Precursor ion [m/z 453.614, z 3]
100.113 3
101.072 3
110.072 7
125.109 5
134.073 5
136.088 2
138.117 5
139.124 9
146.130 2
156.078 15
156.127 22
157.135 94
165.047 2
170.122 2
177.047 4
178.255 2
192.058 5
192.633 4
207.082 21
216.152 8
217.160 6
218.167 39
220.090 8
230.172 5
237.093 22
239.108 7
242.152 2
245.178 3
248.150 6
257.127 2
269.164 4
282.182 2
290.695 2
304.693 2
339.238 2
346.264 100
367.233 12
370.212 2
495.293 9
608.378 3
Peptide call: [TMT6plex]-HQLLQQILH
Certainty: 40%
Measured neutral mass: 1357.820 Da
Assignments: 101.072 -> Q immonium, 110.072 -> H immonium, 156.078 -> y1, 230.172 -> whole tag, 248.150 -> b2^2+, 269.164 -> y2, 304.693 -> b3^2+, 339.238 -> a1, 367.233 -> b1, 495.293 -> b2, 608.378 -> b3

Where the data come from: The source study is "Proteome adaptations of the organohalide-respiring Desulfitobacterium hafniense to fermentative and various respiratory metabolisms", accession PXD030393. Species sampled: Desulfitobacterium hafniense DCB-2. Conditions of this sample: strain: DCB-2; material: cells; extract: OFF-Gel peptide fraction; fraction: 10. Protease for the digest: trypsin. Instrument and fragmentation method: Orbitrap Fusion Lumos, HCD.